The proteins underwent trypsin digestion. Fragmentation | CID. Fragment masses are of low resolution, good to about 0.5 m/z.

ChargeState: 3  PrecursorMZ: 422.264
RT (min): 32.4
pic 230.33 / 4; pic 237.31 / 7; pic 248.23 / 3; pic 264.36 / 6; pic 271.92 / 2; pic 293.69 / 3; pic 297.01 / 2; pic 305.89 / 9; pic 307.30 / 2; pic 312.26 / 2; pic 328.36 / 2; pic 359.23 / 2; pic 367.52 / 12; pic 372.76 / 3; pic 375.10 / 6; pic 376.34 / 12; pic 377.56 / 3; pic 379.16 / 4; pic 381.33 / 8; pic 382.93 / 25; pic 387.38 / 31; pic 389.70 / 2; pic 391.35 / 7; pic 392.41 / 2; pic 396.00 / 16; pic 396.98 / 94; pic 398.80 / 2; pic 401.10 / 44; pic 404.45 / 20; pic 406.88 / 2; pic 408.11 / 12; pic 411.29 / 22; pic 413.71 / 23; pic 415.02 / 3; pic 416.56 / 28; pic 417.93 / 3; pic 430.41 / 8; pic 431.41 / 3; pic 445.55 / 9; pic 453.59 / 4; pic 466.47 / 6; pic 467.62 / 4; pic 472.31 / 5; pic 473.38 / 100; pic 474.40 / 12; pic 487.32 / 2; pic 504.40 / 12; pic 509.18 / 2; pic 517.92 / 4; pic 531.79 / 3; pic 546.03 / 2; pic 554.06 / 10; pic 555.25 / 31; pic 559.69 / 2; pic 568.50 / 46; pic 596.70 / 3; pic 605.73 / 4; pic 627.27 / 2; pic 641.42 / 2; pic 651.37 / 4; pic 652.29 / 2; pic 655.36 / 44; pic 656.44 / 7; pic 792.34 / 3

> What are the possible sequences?
* (+229.16)-SAGPLHPK(+229.16), 90%

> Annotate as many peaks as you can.
y3²⁺ = 305.89 | y1 = 376.34 | b6²⁺ = 396.98 | p-H2O³⁺ = 416.56 | b7²⁺ = 445.55 | y2 = 473.38 | y2+i = 474.40 | b5 = 655.36 | b5+i = 656.44

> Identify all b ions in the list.
b5, b6 and b7.

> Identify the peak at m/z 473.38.
At m/z 473.38: y2, corresponding to the last 2 residues (PK), charge 1+.